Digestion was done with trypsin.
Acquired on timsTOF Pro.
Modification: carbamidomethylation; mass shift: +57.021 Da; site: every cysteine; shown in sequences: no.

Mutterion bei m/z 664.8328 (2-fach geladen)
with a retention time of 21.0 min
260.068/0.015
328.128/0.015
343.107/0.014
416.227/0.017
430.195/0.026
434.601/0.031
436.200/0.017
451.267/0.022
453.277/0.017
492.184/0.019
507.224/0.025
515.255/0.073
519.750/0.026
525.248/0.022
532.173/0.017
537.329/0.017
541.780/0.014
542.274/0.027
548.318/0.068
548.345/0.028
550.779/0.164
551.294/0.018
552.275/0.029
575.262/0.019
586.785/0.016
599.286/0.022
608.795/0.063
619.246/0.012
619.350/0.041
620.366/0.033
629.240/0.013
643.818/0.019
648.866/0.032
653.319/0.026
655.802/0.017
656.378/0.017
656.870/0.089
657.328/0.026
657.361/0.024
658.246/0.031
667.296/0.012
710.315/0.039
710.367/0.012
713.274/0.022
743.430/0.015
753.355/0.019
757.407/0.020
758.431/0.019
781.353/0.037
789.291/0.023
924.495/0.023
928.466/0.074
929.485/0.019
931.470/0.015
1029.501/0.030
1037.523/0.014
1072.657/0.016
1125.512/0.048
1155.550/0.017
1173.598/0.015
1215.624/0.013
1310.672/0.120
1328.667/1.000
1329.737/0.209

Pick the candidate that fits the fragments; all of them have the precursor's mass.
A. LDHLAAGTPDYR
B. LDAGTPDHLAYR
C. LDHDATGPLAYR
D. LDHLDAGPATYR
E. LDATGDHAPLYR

Choice E, LDATGDHAPLYR. The number of matched b and y ions is 1 for A, 3 for B, 3 for C, 1 for D and 9 for E.

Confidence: 99%
Identified fragments: {"prec": 1328.667, "y10++": 550.779, "y8": 928.466, "y9++": 515.255, "y4": 548.318, "y5": 619.350, "b7": 710.315, "b8": 781.353, "y9": 1029.501, "y10-NH3++": 542.274, "y11-H2O++": 599.286, "y3": 451.267, "a8": 753.355, "y10-H2O++": 541.780}